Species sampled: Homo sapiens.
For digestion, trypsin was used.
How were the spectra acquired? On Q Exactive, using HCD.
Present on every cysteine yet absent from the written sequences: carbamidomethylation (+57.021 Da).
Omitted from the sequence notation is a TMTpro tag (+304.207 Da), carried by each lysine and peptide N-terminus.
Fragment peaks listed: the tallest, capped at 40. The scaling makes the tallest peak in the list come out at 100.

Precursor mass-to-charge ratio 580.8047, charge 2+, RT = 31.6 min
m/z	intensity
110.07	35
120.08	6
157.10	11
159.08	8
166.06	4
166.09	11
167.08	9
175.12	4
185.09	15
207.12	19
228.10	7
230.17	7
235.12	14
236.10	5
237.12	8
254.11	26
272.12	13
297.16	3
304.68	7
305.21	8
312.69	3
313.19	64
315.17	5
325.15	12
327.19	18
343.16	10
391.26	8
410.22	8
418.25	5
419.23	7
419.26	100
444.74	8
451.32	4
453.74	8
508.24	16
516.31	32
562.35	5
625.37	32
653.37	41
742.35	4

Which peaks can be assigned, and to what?
y1 +F at 166.09, y2 +A at 237.12, y5 +PSS at 508.24, y7 +PH at 742.35, b1 +N at 419.26, b2 +P at 516.31, b3 +H at 653.37, b5^2+ +PS at 419.23, b5-H2O^2+ at 410.22, b6-H2O^2+ at 453.74, a1 at 391.26, a3 at 625.37, internal-PS-CO at 157.10, internal-SA at 159.08, internal-PS-H2O at 167.08, internal-PS at 185.09, internal-PH-CO at 207.12, internal-PH at 235.12, internal-PSS-H2O at 254.11, internal-PSS at 272.12, internal-PSSA at 343.16, imm H at 110.07, imm F at 120.08, whole tag at 305.21

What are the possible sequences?
NPHPSSAF
Reliability: high

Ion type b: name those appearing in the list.
b1, b2, b3 and b5.

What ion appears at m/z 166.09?
m/z 166.09 represents y1, namely the last residue (F), charge 1+.

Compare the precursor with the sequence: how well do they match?
The computed m/z is 580.8046; the error is therefore +0.2 ppm.